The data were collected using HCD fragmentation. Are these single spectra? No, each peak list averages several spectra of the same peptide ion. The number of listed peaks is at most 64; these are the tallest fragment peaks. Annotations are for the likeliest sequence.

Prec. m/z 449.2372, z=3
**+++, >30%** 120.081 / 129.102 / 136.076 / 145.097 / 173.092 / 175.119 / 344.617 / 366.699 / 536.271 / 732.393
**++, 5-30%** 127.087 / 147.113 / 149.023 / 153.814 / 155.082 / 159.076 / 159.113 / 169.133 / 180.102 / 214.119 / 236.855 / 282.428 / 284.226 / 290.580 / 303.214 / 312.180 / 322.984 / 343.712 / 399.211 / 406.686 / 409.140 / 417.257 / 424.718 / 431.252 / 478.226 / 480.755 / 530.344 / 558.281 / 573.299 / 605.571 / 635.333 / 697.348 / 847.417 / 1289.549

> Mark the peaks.
175.12 [y1+] | 312.18 [y2+] | 399.21 [y3+] | 536.27 [y4+] | 635.33 [y5+] | 732.39 [y6+] | 366.70 [y6++] | 847.42 [y7+] | 480.76 [y8++] | 173.09 [b2+] | 155.08 [b2-H2O+] | 145.10 [a2+] | 159.08 [int. TG] | 214.12 [int. GGV] | 558.28 [int. PVHSH]

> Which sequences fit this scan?
ATGGVIDPVHSHR (0.99)

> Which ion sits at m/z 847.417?
m/z 847.417 is identified as y7+, representing the last 7 residues (DPVHSHR), charge 1+.

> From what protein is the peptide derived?
Plectin (PLEC, Q15149), residues 2948 to 2960; it is shared, with other genes numbering 1.

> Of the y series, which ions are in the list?
y1, y2, y3, y4, y5, y6, y7 and y8.

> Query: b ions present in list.
b2.